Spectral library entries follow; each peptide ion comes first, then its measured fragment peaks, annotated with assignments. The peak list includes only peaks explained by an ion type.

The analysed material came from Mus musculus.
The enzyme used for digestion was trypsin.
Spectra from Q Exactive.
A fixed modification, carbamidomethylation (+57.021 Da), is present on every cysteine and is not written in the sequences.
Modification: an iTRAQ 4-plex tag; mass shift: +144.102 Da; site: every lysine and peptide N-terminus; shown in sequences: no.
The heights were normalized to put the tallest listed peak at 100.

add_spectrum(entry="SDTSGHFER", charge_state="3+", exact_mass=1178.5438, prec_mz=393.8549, peakList={110.071: (100, "imm H"), 175.119: (51, "y1"), 451.230: (44, "y3"), 347.168: (24, "b2"), 145.109: (19, "tag ion"), 120.081: (13, "imm F"), 304.161: (12, "y2"), 294.648: (12, "y4^2"), 158.092: (10, "y1-NH3"), 249.123: (9, "int FE-CO"), 430.206: (9, "b3-H2O"), 232.141: (9, "b1"), 195.088: (8, "int GH"), 517.237: (7, "b4-H2O"), 588.289: (6, "y4"), 574.258: (6, "b5-H2O"), 592.270: (6, "b5"), 277.118: (6, "int FE"), 645.307: (6, "y5"), 285.134: (5, "int HF"), 287.135: (5, "y2-NH3"), 167.093: (5, "int GH-CO"), 448.216: (5, "b3"), 732.340: (5, "y6"), 204.146: (5, "a1"), 112.087: (4, "imm R-NH3"), 257.140: (4, "int HF-CO"), 535.248: (4, "b4"), 434.203: (3, "y3-NH3"), 286.151: (3, "y2-H2O"), 226.118: (3, "y3^2")})
Assignment confidence: firm, 99%

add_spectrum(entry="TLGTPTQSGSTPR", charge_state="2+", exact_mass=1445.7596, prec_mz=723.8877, peakList={930.463: (100, "y9"), 246.156: (47, "b1"), 218.161: (44, "a1"), 1088.531: (43, "y11"), 499.299: (33, "b4-H2O"), 1201.616: (32, "y12"), 416.262: (28, "b3"), 255.145: (26, "y2-NH3"), 145.108: (24, "tag ion"), 272.171: (20, "y2"), 175.119: (18, "y1"), 604.305: (14, "y6"), 359.241: (13, "b2"), 517.310: (11, "b4"), 833.411: (10, "y8"), 912.452: (10, "y9-H2O"), 1031.507: (10, "y10"), 732.363: (9, "y7"), 327.166: (9, "int PTQ"), 1157.588: (9, "b11-H2O"), 489.316: (8, "a4"), 309.155: (8, "int PTQ-H2O"), 913.444: (7, "y9-NH3"), 331.246: (6, "a2"), 517.272: (6, "y5"), 1070.527: (6, "y11-H2O"), 1183.603: (6, "y12-H2O"), 356.192: (5, "y3-NH3"), 199.108: (5, "int TP"), 158.092: (5, "y1-NH3"), 414.198: (4, "int PTQS"), 171.112: (4, "int LG"), 714.879: (4, "precursor-H2O^2"), 181.096: (3, "int TP-H2O")})
Assignment confidence: firm, 99%

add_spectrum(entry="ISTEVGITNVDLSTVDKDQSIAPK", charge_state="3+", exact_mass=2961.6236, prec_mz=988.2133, peakList={388.268: (100, "y2"), 575.317: (47, "b4"), 291.215: (38, "y1"), 731.407: (32, "b6"), 145.108: (24, "tag ion"), 459.304: (19, "y3"), 674.385: (17, "b5"), 258.193: (15, "b1"), 428.263: (14, "b3-H2O"), 547.321: (12, "a4"), 557.306: (11, "b4-H2O"), 446.272: (11, "b3"), 216.098: (8, "int TN"), 587.857: (7, "y8^2"), 230.198: (7, "a1"), 844.495: (6, "b7"), 902.483: (5, "y23^3"), 430.193: (5, "int TNVD"), 345.226: (4, "b2"), 388.235: (4, "int DK"), 572.390: (4, "y4"), 231.098: (4, "int TE"), 318.129: (4, "int STE"), 370.257: (3, "y2-H2O"), 201.123: (3, "int LS"), 659.421: (3, "y5"), 1174.706: (3, "y8")})
Assignment confidence: firm, 99%

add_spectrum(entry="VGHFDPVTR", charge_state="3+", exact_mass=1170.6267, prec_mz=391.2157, peakList={120.081: (100, "imm F"), 472.288: (79, "y4"), 175.119: (54, "y1"), 410.264: (45, "a3"), 110.072: (38, "imm H"), 438.259: (27, "b3"), 169.134: (22, "int PV-CO"), 375.235: (19, "y3"), 259.140: (18, "y2-NH3"), 276.167: (15, "y2"), 145.108: (14, "tag ion"), 219.633: (13, "b3^2"), 350.681: (12, "b5^2"), 158.093: (11, "y1-NH3"), 167.093: (10, "int GH-CO"), 197.129: (10, "int PV"), 455.261: (9, "y4-NH3"), 301.199: (9, "b2"), 244.178: (9, "b1"), 236.648: (6, "y4^2"), 201.124: (5, "int VT"), 216.183: (5, "a1"), 298.176: (5, "int PVT"), 195.088: (5, "int GH"), 454.278: (4, "y4-H2O"), 358.208: (4, "y3-NH3"), 112.087: (3, "imm R-NH3"), 587.316: (3, "y5"), 263.103: (3, "int FD"), 700.355: (3, "b5")})
Assignment confidence: firm, 99%

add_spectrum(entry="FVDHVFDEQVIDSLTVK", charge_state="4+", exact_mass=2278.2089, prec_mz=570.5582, peakList={631.302: (100, "b9^2"), 291.215: (83, "y1"), 491.332: (71, "y3"), 502.752: (56, "b7^2"), 567.274: (48, "b8^2"), 390.283: (46, "y2"), 643.333: (35, "b4"), 506.273: (22, "b3"), 742.401: (21, "b5"), 322.170: (21, "b4^2"), 371.704: (19, "b5^2"), 680.837: (18, "b10^2"), 173.129: (17, "int SL-CO"), 806.475: (15, "y6"), 120.081: (12, "imm F"), 110.071: (10, "imm H"), 445.238: (10, "b6^2"), 691.448: (9, "y5"), 1133.539: (9, "b8"), 615.338: (8, "a4"), 292.178: (8, "b1"), 373.135: (8, "int DEQ"), 604.416: (8, "y4"), 1004.497: (8, "b7"), 145.108: (8, "tag ion"), 889.470: (7, "b6"), 788.464: (7, "y6-H2O"), 622.297: (7, "b9-H2O^2"), 229.118: (7, "int ID"), 201.123: (7, "int SL"), 1261.598: (6, "b9"), 520.204: (6, "int FDEQ"), 263.102: (5, "int FD"), 673.437: (5, "y5-H2O"), 101.071: (5, "imm Q"), 258.109: (5, "int EQ"), 392.145: (4, "int FDE"), 203.067: (4, "int DS"), 245.077: (4, "int DE"), 473.321: (3, "y3-H2O")})
Assignment confidence: firm, 99%

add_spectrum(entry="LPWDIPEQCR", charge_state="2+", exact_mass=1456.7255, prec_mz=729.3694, peakList={145.108: (100, "tag ion"), 802.388: (64, "y6"), 1200.545: (51, "y9"), 175.119: (51, "y1"), 689.303: (39, "y5"), 258.193: (32, "b1"), 159.092: (29, "imm W"), 399.166: (28, "int PWD"), 672.277: (20, "y5-NH3"), 917.418: (17, "y7"), 656.354: (16, "b4"), 230.198: (16, "a1"), 158.092: (13, "y1-NH3"), 463.206: (13, "y3"), 101.071: (11, "imm Q"), 133.043: (10, "imm C(cam)"), 102.055: (10, "imm E"), 355.161: (10, "int PEQ")})
Assignment confidence: firm, 99%